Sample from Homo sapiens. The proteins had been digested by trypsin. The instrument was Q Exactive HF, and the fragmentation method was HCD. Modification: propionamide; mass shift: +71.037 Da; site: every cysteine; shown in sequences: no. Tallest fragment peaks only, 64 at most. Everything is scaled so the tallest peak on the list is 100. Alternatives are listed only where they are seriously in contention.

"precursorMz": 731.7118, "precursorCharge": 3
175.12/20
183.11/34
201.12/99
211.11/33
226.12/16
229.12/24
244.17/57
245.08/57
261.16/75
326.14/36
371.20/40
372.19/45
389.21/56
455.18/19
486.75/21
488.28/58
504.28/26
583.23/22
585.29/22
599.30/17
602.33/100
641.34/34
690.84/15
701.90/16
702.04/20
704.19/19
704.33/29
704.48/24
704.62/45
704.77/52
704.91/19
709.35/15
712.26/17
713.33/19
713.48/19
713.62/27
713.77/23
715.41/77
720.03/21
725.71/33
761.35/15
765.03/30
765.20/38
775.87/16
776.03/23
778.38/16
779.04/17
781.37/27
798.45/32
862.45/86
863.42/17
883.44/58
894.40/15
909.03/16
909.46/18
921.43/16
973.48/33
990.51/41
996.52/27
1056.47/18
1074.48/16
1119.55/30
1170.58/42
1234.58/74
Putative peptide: EKQQHLSQAFINQHTVER
Match confidence: 90%
Formula: C94H149N31O30; Calculated mass: 2192.1087 Da; Precursor error: +2.2 ppm; Cleavages seen: 5 of 17; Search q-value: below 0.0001; Source protein: Zinc finger CCCH domain-containing protein 8 (ZC3H8, Q8N5P1); Organism: Homo sapiens
Peak identities:
175.12: y1
504.28: y4
641.34: y5
725.71: precursor-H2O^3+
883.44: y7
996.52: y8